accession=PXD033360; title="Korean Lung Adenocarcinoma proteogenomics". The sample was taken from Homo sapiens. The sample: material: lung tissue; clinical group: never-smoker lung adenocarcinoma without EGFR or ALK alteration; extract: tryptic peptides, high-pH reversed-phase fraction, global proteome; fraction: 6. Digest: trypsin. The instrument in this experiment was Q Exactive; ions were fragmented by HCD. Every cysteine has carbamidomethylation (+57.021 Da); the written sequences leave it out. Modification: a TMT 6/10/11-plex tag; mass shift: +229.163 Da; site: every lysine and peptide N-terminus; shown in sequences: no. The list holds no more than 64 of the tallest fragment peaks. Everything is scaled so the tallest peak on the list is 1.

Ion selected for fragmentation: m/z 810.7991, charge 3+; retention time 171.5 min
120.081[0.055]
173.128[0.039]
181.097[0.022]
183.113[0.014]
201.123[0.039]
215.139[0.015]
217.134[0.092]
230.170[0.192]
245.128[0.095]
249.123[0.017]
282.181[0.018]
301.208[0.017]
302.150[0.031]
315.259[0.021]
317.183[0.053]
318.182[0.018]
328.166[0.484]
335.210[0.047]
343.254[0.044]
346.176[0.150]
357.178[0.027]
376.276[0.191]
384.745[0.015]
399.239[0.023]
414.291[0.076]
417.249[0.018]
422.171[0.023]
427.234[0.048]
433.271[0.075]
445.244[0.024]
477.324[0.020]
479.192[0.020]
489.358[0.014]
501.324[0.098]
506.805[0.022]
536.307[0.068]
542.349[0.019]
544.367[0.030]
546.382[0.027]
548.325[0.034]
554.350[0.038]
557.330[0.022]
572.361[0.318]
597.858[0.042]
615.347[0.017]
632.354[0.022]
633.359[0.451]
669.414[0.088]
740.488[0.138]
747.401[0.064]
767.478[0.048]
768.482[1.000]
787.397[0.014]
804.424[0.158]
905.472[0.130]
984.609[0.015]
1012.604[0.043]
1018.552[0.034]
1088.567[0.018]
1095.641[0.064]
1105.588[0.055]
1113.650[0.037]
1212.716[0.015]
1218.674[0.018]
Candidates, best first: {"LASAPVPFTVLSLTGNPCK": "confident, 99%"}
PTMs: only the fixed ones
Calculated monoisotopic mass: 2429.3758 Da
Mass error: -0.1 ppm
Backbone bonds with an ion: 17 of 18
Protein: E3 ubiquitin-protein ligase UBR4 (UBR4, Q5T4S7)
Position in protein: 1945-1963
Organism: Homo sapiens
Stretches of unproven order: P7-F8
Fragment matches: 376.276 -> y(1) | 536.307 -> y(2) | 633.359 -> y(3) | 317.183 -> y(3)^2+ | 747.401 -> y(4) | 804.424 -> y(5) | 905.472 -> y(6) | 1018.552 -> y(7) | 1105.588 -> y(8) | 1218.674 -> y(9) | 343.254 -> b(1) | 414.291 -> b(2) | 501.324 -> b(3) | 572.361 -> b(4) | 669.414 -> b(5) | 768.482 -> b(6) | 1012.604 -> b(8) | 1113.650 -> b(9) | 1212.716 -> b(10) | 615.347 -> y(3)-H2O | 787.397 -> y(5)-NH3 | 1088.567 -> y(8)-NH3 | 554.350 -> b(4)-H2O | 1095.641 -> b(9)-H2O | 315.259 -> a(1) | 544.367 -> a(4) | 740.488 -> a(6) | 984.609 -> a(8) | 173.128 -> internal-TV-CO | 183.113 -> internal-TV-H2O | 201.123 -> internal-TV | 215.139 -> internal-LT | 217.134 -> internal-PF-CO | 245.128 -> internal-PF | 249.123 -> internal-FT | 328.166 -> internal-PFT-H2O | 346.176 -> internal-PFT | 445.244 -> internal-VPFT | 120.081 -> immonium F | 230.170 -> tag ion